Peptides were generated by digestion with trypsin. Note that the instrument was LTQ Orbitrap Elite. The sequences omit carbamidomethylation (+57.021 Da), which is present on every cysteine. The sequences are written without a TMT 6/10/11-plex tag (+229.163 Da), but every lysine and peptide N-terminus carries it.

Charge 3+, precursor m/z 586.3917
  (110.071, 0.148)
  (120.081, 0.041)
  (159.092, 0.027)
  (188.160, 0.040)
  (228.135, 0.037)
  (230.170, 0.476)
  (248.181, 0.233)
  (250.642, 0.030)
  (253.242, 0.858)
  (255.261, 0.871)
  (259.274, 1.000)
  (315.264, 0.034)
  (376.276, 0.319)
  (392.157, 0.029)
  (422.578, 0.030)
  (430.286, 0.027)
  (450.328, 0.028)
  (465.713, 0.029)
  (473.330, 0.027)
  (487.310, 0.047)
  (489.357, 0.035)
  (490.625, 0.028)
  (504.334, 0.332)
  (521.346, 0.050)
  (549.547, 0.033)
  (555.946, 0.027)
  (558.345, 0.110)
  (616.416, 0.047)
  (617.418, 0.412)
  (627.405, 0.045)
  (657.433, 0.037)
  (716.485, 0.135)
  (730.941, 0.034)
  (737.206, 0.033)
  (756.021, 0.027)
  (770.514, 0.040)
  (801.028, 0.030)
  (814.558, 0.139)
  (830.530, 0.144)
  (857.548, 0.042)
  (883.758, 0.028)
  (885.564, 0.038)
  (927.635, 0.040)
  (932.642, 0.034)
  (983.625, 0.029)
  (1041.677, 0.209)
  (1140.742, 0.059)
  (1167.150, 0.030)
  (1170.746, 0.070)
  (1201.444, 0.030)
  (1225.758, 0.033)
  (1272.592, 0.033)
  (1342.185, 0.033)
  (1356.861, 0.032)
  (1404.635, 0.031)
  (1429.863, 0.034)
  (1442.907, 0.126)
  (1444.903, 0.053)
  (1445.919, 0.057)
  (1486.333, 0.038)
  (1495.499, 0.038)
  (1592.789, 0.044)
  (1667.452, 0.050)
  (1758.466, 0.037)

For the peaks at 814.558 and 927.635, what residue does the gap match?
The match is leucine or isoleucine (L/I): gap 113.077, residue mass 113.084.

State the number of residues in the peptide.
9 residues in total.

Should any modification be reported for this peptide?
None.

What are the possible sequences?
KLNLNVLQK
Match confidence: 99%

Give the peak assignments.
230.170 intact tag, 617.418 y3, 504.334 y2, 376.276 y1, 1041.677 b5, 830.530 y5, 814.558 b3, 716.485 y4, 1170.746 y8, 1140.742 b6, 521.346 b5²⁺, 487.310 y2-NH3, 927.635 b4

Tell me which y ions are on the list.
y1, y2, y3, y4, y5 and y8.

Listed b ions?
b3, b4, b5 and b6.

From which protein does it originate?
Transcription elongation factor (MGAL_10B094385, A0A8B6FNQ5), residues 39 to 47.

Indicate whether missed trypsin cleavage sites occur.
Count: 1. Location: after K1.